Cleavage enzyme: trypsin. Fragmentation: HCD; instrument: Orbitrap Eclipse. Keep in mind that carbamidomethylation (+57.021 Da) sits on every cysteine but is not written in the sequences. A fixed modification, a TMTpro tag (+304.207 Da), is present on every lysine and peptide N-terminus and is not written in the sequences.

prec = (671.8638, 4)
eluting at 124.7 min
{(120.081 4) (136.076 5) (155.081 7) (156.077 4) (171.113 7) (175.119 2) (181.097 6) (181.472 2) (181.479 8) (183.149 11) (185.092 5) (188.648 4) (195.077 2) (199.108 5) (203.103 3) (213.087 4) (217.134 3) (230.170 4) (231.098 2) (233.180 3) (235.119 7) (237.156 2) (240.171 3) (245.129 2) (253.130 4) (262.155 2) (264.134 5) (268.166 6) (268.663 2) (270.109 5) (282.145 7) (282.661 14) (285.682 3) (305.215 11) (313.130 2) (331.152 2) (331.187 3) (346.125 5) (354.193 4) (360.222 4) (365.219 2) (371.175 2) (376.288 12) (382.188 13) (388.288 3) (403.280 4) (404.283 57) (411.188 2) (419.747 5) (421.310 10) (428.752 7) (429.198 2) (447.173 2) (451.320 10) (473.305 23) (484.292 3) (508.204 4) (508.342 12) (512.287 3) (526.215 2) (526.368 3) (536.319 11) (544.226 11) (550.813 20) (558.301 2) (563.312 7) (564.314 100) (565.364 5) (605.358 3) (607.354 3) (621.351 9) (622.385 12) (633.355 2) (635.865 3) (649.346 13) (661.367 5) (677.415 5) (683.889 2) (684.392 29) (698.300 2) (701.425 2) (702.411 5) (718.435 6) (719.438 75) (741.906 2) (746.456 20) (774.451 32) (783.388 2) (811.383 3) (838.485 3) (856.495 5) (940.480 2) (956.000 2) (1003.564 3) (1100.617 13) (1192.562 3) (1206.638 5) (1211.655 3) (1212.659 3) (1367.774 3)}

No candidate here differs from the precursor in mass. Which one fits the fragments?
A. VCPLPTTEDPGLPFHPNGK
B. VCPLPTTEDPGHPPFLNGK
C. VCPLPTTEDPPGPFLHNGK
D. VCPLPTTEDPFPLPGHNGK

Best fit: A
How many b and y ions match? 20 for A, 13 for B, 12 for C and 12 for D.

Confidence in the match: high, 99%
Fragment matches:
y1 451.320
y2 508.342
y3 622.385
y4 719.438
y4++ 360.222
y5 856.495
y5++ 428.752
y6 1003.564
y7 1100.617
y7++ 550.813
y8++ 607.354
y9++ 635.865
y10 1367.774
y10++ 684.392
y11++ 741.906
y15++ 956.000
b1 404.283
b2 564.314
b3 661.367
b4 774.451
y3-NH3 605.358
y4-H2O 701.425
y4-NH3 702.411
a1 376.288
a2 536.319
a4 746.456
internal PG 155.081
internal GL 171.113
internal PT-H2O 181.097
internal DP-CO 185.092
internal PT 199.108
internal TT 203.103
internal DP 213.087
internal PF-CO 217.134
internal TE 231.098
internal HP 235.119
internal PF 245.129
internal PGL 268.166
internal DPG 270.109
internal TED 346.125
internal PGLP 365.219
internal CPL 371.175
internal PFH 382.188
internal PTTE 429.198
internal TTED 447.173
internal PGLPF 512.287
internal PTTED 544.226
internal PGLPFH 649.346
imm(F) 120.081
cleaved tag 305.215